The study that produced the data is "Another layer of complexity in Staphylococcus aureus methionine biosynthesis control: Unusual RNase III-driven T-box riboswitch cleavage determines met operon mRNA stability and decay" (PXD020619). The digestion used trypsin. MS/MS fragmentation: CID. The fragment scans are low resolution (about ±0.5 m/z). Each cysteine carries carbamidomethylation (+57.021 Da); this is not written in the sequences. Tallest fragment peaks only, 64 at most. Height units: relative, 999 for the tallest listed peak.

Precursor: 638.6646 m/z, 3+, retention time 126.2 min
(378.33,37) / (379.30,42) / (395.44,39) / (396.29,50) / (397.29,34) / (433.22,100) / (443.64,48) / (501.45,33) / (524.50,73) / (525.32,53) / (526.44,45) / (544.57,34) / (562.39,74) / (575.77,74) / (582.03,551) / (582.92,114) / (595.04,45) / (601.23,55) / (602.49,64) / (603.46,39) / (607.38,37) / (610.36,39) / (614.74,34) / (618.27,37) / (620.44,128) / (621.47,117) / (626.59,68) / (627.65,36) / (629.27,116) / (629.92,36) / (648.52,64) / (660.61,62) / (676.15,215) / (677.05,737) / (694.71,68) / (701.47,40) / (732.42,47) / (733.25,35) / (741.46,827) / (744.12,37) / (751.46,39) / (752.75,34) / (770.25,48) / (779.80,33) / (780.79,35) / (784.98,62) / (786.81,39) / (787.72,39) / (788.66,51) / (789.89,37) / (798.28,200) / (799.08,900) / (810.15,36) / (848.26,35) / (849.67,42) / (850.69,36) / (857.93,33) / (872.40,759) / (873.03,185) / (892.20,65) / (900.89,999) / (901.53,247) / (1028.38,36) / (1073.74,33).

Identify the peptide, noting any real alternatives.
LGFDEGMYDLIK[Label:13C(6)15N(2)]EPLR[Label:13C(6)15N(4)] - confident, 99%

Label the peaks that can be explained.
395.44 (y3); 524.50 (y4); 660.61 (y5); 501.45 (y8++); 648.52 (y10++); 677.05 (y11++); 741.46 (y12++); 799.08 (y13++); 872.40 (y14++); 582.03 (y14+++); 900.89 (y15++); 433.22 (b4)

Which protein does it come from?
NAD-specific glutamate dehydrogenase (gluD, Q99VD0), residues 22 to 37.